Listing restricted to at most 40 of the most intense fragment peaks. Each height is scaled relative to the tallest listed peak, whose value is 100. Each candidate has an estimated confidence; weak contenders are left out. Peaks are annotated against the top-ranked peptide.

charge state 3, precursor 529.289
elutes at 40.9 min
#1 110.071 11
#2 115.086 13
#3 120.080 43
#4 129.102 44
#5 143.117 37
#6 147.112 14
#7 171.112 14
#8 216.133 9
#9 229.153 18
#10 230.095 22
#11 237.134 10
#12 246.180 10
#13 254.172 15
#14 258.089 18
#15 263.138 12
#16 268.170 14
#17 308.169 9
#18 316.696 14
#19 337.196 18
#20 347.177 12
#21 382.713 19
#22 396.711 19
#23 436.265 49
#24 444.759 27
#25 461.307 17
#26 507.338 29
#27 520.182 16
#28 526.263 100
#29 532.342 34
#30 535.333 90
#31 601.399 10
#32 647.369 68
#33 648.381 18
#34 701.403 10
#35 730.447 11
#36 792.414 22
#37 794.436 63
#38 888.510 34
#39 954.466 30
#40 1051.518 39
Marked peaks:
y1 +K 147.112
y2 +V 246.180
y4 +SK 461.307
y5 +A 532.342
y6 +D 647.369
y7 +F 794.436
y8 +C[+57.0215] 954.466
y9 +P 1051.518
y9(2+) 526.263
b3 +KAH 337.196
b4 +V 436.265
b5 +V 535.333
b5(2+) 268.170
b6(2+) +P 316.696
b7 +C[+57.0215] 792.414
b7(2+) 396.711
y1-18 129.102
y2-17 229.153
a5 507.338
int. SK 216.133
int. PC[+57.0215]-28 230.095
int. HV 237.134
int. PC[+57.0215] 258.089
int. AHV 308.169
int. PC[+57.0215]FD 520.182
immonium H 110.071
immonium F 120.080
ID: KAHVVPC[+57.0215]FDASKVK
How sure: almost certain
Alternatives: none found
Modifications: carbamidomethylation on C7; Formula: C71H116N20O19S; Intensity explained: 78%; Protein match: Filamin-A (FLNA, P21333)

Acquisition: The sample material stems from Homo sapiens. Fragment ions were generated by HCD.